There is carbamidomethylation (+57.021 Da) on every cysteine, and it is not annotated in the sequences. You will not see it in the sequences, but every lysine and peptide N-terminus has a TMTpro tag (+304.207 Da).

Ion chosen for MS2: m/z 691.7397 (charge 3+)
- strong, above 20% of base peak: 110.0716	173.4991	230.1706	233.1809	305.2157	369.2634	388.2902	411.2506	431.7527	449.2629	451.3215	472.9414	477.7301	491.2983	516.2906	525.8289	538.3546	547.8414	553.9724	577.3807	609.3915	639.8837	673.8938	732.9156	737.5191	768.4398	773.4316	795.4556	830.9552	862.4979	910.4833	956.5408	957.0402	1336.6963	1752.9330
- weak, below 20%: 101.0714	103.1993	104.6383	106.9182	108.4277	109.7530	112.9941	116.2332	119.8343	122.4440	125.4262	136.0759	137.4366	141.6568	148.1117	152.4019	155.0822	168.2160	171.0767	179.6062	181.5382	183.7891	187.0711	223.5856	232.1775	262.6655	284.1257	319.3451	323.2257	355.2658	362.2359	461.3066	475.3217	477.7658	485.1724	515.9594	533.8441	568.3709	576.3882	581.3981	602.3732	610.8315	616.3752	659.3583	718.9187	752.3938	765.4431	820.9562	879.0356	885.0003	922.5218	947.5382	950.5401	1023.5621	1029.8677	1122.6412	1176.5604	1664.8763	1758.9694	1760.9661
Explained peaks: 451.3215: y1, 538.3546: y2, 609.3915: y3, 795.4556: y5, 910.4833: y6, 1023.5621: y7, 1336.6963: y10, 737.5191: b1, 369.2634: b1²⁺, 461.3066: b3²⁺, 525.8289: b4²⁺, 639.8837: b6²⁺, 732.9156: b8²⁺, 768.4398: b9²⁺, 305.2157: cleaved tag
Rank 1: KPSELN[Deamidated]GEASK
Posterior probability: 99%
Modified residues: deamidation on N6
Molecular formula: C72[13C]21H156N16[15N]6O29
Monoisotopic mass: 2072.1935 Da
Error: +1.8 ppm
Intensity explained: 35%
Bonds covered: 8 of 10
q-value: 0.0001
Organism: Mus musculus
Observed mass: 2072.197 Da
Order not fixed by the main ion series: P2-S3, G7-E8

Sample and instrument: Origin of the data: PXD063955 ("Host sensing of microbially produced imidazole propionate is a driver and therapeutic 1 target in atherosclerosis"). The analysed material came from Mus musculus. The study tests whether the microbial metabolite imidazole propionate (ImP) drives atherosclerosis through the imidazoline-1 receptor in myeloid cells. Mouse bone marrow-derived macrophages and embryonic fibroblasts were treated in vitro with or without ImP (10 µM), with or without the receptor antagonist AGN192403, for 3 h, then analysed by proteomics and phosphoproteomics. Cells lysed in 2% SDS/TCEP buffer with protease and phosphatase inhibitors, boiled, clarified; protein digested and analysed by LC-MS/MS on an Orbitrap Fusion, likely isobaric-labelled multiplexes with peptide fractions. Peptides were produced with trypsin as the protease. Which instrument and fragmentation? Orbitrap Fusion and HCD.